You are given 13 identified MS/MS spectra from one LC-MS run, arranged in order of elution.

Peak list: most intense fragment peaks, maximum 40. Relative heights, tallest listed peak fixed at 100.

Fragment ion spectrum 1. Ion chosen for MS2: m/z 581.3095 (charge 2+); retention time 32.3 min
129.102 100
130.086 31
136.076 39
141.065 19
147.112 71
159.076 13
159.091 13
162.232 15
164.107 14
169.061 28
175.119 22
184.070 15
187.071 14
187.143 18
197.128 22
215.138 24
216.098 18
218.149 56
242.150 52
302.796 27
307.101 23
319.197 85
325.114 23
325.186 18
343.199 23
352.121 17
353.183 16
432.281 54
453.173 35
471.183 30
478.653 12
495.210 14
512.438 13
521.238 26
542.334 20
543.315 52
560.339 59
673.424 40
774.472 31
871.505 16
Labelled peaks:
- 147.112: y1 +K
- 218.149: y2 +A
- 319.197: y3 +T
- 432.281: y4 +I
- 560.339: y5 +Q
- 673.424: y6 +I
- 774.472: y7 +T
- 187.071: b2 +EG
- 129.102: y1-H2O
- 130.086: y1-NH3
- 542.334: y5-H2O
- 543.315: y5-NH3
- 169.061: b2-H2O
- 471.183: b5-H2O
- 159.076: a2
- 187.143: int. TI-CO
- 197.128: int. TI-H2O
- 215.138: int. TI
- 216.098: int. NT
- 242.150: int. IQ
- 325.186: int. TIQ-H2O
- 343.199: int. TIQ
Sequence: EGSNTIQITAK
Probability correct: 99%
Next best: nothing close

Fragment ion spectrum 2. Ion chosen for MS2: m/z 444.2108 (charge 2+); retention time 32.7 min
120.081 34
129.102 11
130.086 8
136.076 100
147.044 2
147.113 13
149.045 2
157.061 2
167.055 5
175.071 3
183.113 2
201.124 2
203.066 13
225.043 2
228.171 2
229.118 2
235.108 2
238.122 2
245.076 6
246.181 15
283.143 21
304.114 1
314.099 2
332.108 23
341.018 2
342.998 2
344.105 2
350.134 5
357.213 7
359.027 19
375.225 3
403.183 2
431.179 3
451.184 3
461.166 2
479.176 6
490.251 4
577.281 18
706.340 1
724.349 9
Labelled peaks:
- 147.113: y1 +K
- 246.181: y2 +V
- 375.225: y3 +E
- 490.251: y4 +D
- 577.281: y5 +S
- 724.349: y6 +F
- 129.102: y1-H2O
- 130.086: y1-NH3
- 228.171: y2-H2O
- 357.213: y3-H2O
- 706.340: y6-H2O
- 283.143: a2
- 175.071: int. SD-CO
- 201.124: int. EV-CO
- 203.066: int. SD
- 229.118: int. EV
- 235.108: int. FS
- 245.076: int. DE
- 314.099: int. SDE-H2O
- 332.108: int. SDE
- 350.134: int. FSD
- 431.179: int. SDEV
- 479.176: int. FSDE
- 120.081: imm(F)
- 136.076: imm(Y)
Sequence: YFSDEVK
Probability correct: 99%
Next best: nothing close

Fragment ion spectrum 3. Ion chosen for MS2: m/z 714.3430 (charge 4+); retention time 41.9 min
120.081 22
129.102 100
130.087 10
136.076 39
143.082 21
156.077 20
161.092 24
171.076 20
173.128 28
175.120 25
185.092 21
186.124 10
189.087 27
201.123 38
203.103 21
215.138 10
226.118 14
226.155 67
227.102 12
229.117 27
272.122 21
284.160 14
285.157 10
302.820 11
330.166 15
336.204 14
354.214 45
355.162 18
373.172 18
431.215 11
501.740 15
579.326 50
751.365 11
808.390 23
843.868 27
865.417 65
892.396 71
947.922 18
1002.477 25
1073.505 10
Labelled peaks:
- 175.120: y1 +R
- 579.326: y5
- 751.365: y7 +GD
- 808.390: y8 +G
- 865.417: y9 +G
- 1002.477: y10 +H
- 501.740: y10++
- 1073.505: y11 +A
- 843.868: y16++
- 892.396: y17++ +P
- 189.087: b2 +ST
- 947.922: y18-NH3++
- 171.076: b2-H2O
- 272.122: b3-H2O
- 373.172: b4-H2O
- 161.092: a2
- 173.128: int. TV-CO
- 185.092: int. TT-H2O
- 201.123: int. TV
- 203.103: int. TT
- 226.118: int. QP
- 226.155: int. PK
- 227.102: int. PE
- 229.117: int. VE
- 330.166: int. TVE
- 354.214: int. PKQ
- 431.215: int. TTVE
- 136.076: imm(Y)
Sequence: STTTVEVPKQPPEEEEAHGGGDYGLAR
Probability correct: 90%
Next best: nothing close

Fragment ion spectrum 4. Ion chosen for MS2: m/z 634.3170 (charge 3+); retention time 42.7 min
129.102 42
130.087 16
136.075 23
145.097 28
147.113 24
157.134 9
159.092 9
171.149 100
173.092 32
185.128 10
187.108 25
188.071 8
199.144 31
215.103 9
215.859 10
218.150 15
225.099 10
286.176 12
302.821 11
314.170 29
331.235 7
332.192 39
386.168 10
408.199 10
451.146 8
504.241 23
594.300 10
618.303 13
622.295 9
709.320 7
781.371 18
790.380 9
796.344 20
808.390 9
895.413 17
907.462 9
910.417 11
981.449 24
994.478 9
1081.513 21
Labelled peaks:
- 147.113: y1 +K
- 218.150: y2 +A
- 332.192: y4 +GG
- 504.241: y6 +GD
- 796.344: y8 +YE
- 895.413: y9 +V
- 994.478: y10 +V
- 1081.513: y11 +S
- 199.144: b2 +VV
- 314.170: b3 +D
- 907.462: b10
- 129.102: y1-H2O
- 130.087: y1-NH3
- 171.149: a2
- 286.176: a3
- 187.108: int. SV
- 215.103: int. VD
- 225.099: int. HS
- 136.075: imm(Y)
Sequence: VVDVGGGVHSVVYEGDGGAK
Probability correct: 99%
Next best: nothing close

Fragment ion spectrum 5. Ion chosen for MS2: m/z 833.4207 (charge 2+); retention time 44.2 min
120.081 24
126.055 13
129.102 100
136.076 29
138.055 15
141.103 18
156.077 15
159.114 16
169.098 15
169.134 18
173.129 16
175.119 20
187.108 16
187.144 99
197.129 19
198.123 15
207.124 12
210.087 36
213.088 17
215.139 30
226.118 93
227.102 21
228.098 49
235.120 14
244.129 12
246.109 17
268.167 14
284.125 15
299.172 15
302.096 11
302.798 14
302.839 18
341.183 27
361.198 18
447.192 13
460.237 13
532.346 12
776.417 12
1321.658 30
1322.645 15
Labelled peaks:
- 532.346: y5
- 776.417: y7 +ED
- 1321.658: y12
- 246.109: b3 +ASS
- 129.102: y1-H2O
- 187.108: y2-NH3
- 228.098: b3-H2O
- 136.076: imm(Y)
Sequence: ASSVPEGYVEDLSKGK
Probability correct: 90%
Next best: nothing close

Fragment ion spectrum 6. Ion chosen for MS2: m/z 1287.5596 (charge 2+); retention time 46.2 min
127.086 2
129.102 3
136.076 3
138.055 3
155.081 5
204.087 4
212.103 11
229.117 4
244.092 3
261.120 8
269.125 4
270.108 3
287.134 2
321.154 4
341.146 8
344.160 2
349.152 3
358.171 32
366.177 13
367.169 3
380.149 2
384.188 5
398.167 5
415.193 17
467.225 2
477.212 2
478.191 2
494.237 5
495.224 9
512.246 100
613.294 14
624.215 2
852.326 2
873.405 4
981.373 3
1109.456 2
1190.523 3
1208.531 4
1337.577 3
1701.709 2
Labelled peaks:
- 261.120: y2 +NQ
- 358.171: y3 +P
- 415.193: y4 +G
- 512.246: y5 +P
- 613.294: y6 +T
- 873.405: y8 +PY
- 229.117: b2 +LD
- 852.326: b7
- 981.373: b8 +E
- 1109.456: b9 +K
- 1208.531: b10 +V
- 1337.577: b11 +E
- 1701.709: b14 +YSN
- 244.092: y2-NH3
- 341.146: y3-NH3
- 398.167: y4-NH3
- 495.224: y5-NH3
- 1190.523: b10-H2O
- 127.086: int. PG-CO
- 155.081: int. PG
- 212.103: int. NP
- 269.125: int. GPN
- 366.177: int. PGPN
- 136.076: imm(Y)
Sequence: LDESEYDEKVEYSNPYTPGPNQ
Probability correct: 99%
Next best: nothing close

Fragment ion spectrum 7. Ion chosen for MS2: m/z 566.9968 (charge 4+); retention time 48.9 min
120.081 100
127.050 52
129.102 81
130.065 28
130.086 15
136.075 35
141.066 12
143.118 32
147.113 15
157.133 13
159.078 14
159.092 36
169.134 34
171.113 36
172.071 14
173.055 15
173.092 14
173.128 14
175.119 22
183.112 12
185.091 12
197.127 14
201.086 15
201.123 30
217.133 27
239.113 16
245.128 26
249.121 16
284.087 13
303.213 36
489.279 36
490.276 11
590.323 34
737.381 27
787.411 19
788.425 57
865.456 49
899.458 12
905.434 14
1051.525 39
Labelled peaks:
- 147.113: y1 +K
- 303.213: y2 +R
- 489.279: y4 +AD
- 590.323: y5 +T
- 737.381: y6 +F
- 865.456: y8 +GA
- 1051.525: y9 +W
- 173.055: b2 +GD
- 129.102: y1-H2O
- 130.086: y1-NH3
- 120.081: imm(F)
- 159.092: imm(W)
Sequence: GDNGEMQDETHWGAFTADRK
Probability correct: 90%
Next best: nothing close

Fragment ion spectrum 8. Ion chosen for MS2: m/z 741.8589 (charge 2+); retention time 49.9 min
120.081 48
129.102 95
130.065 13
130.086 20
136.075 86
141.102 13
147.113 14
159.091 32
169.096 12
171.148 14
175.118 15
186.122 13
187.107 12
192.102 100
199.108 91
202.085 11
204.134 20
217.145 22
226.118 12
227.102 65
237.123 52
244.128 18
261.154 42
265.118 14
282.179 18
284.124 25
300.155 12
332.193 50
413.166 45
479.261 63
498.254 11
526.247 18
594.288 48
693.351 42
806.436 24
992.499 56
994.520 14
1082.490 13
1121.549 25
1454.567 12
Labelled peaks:
- 147.113: y1 +K
- 204.134: y2 +G
- 261.154: y3 +G
- 332.193: y4 +A
- 479.261: y5 +F
- 594.288: y6 +D
- 693.351: y7 +V
- 806.436: y8 +I
- 992.499: y10 +GE
- 1121.549: y11 +E
- 265.118: b2 +YT
- 129.102: y1-H2O
- 130.086: y1-NH3
- 186.122: y2-H2O
- 187.107: y2-NH3
- 244.128: y3-NH3
- 237.123: a2
- 199.108: int. TP
- 227.102: int. PE
- 284.124: int. PEG
- 300.155: int. GEI
- 413.166: int. PEGE
- 526.247: int. PEGEI
- 120.081: imm(F)
- 136.075: imm(Y)
Sequence: YTPEGEIVDFAGGK
Probability correct: 99%
Next best: nothing close

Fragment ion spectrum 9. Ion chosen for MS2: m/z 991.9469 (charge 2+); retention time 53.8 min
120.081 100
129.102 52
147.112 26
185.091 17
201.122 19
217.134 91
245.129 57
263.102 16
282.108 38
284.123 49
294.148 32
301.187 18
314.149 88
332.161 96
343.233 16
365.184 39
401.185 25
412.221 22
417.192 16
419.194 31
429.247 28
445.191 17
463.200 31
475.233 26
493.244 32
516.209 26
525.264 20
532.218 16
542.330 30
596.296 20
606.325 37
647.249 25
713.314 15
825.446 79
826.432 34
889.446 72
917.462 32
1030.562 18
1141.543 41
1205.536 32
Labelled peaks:
- 147.112: y1 +K
- 294.148: y2 +M(ox)
- 365.184: y3 +A
- 493.244: y4 +Q
- 606.325: y5 +I
- 889.446: y8 +PAD
- 1205.536: y11 +SND
- 129.102: y1-H2O
- 301.187: y3-CH4SO
- 429.247: y4-CH4SO
- 475.233: y4-H2O
- 542.330: y5-CH4SO
- 825.446: y8-CH4SO
- 1141.543: y11-CH4SO
- 282.108: b3-H2O
- 516.209: b5-H2O
- 647.249: b6-H2O
- 284.123: int. DPA
- 314.149: int. SPF-H2O
- 332.161: int. SPF
- 419.194: int. SPFS
- 463.200: int. PFSM
- 525.264: int. PADIQ
- 120.081: imm(F)
Sequence: DSPFSMISNDPADIQAM(ox)K
Probability correct: 90%
Next best: nothing close

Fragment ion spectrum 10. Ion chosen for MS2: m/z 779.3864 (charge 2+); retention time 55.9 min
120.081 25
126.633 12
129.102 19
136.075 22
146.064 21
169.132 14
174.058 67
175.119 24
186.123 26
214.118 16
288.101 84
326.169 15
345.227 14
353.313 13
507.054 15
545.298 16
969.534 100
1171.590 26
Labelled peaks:
- 175.119: y1 +R
- 345.227: y3 +VA
- 545.298: y5 +AE
- 969.534: y9
- 1171.590: y11 +SD
- 174.058: b1 +(ac)-M
- 288.101: b2 +N
- 146.064: a1
- 186.123: int. NV-CO
- 214.118: int. NV
- 326.169: int. PVE
Sequence: (ac)-MNVSDPVEVAEVAR
Probability correct: 99%
Next best: nothing close

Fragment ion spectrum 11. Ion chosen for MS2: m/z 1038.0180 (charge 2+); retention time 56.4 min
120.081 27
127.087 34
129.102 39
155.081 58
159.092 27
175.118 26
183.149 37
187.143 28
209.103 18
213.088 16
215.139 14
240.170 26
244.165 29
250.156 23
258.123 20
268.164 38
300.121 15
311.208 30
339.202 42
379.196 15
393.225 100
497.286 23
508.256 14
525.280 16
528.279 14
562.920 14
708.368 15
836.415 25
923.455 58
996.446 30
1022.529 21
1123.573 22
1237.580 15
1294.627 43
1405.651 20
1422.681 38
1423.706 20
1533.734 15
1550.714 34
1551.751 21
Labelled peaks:
- 175.118: y1 +R
- 393.225: y3 +AF
- 508.256: y4 +D
- 708.368: y6 +TV
- 836.415: y7 +Q
- 923.455: y8 +S
- 1022.529: y9 +V
- 1123.573: y10 +T
- 1294.627: y12 +GN
- 1422.681: y13 +Q
- 155.081: b2 +GP
- 268.164: b3 +I
- 339.202: b4 +A
- 525.280: b5 +W
- 1405.651: y13-NH3
- 1533.734: y14-NH3
- 250.156: b3-H2O
- 127.087: a2
- 240.170: a3
- 311.208: a4
- 497.286: a5
- 258.123: int. AW
- 120.081: imm(F)
- 159.092: imm(W)
Sequence: GPIAWQQGNTVSQTVDAFR
Probability correct: 99%
Next best: nothing close

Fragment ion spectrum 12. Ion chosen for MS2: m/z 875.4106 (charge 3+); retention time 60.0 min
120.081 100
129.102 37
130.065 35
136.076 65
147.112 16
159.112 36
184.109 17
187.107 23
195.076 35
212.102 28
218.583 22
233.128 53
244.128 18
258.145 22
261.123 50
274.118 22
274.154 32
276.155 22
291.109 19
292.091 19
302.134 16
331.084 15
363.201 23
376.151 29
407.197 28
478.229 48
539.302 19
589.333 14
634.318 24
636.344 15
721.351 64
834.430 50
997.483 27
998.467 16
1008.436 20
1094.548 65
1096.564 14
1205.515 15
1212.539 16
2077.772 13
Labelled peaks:
- 147.112: y1 +K
- 276.155: y2 +E
- 407.197: y3 +M
- 478.229: y4 +A
- 634.318: y6 +GV
- 721.351: y7 +S
- 834.430: y8 +L
- 997.483: y9 +Y
- 1094.548: y10 +P
- 212.102: b2 +NP
- 129.102: y1-H2O
- 258.145: y2-H2O
- 130.065: y2-NH3++
- 195.076: b2-NH3
- 1008.436: b9-NH3
- 184.109: a2
- 159.112: int. SV-CO
- 187.107: int. SV
- 233.128: int. PY-CO
- 244.128: int. SGV
- 261.123: int. PY
- 302.134: int. SVD
- 376.151: int. DPY
- 120.081: imm(F)
- 136.076: imm(Y)
Sequence: NPNGGRNWEGFSVDPYLSGVAMEK
Probability correct: 90%
Next best: nothing close

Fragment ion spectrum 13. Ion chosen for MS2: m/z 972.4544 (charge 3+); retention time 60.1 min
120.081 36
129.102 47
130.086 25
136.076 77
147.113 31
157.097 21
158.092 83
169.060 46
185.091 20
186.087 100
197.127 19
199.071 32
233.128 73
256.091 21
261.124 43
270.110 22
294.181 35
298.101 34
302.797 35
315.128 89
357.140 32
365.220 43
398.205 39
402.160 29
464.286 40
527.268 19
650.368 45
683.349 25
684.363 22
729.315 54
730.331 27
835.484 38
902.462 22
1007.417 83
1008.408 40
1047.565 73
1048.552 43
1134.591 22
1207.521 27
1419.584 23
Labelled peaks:
- 147.113: y1 +K
- 294.181: y2 +F
- 365.220: y3 +A
- 464.286: y4 +V
- 650.368: y5 +W
- 835.484: y7 +GK
- 1047.565: y9 +PD
- 1134.591: y10 +S
- 186.087: b2 +NA
- 315.128: b3 +E
- 402.160: b4 +S
- 129.102: y1-H2O
- 130.086: y1-NH3
- 169.060: b2-NH3
- 298.101: b3-NH3
- 158.092: a2
- 157.097: int. SP-CO
- 185.091: int. SP
- 233.128: int. PY-CO
- 261.124: int. PY
- 270.110: int. PDG
- 357.140: int. SPDG
- 398.205: int. PDGK
- 683.349: int. PDGKWV
- 120.081: imm(F)
- 136.076: imm(Y)
Sequence: NAESPYPPFGGASDYDLSPDGKWVAFK
Probability correct: 90%
Next best: nothing close

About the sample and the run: Recorded for this sample: material: conidial surface peptides (trypsin shaving); medium: potato dextrose agar. Protease for the digest: trypsin. The spectra were recorded on Q Exactive HF.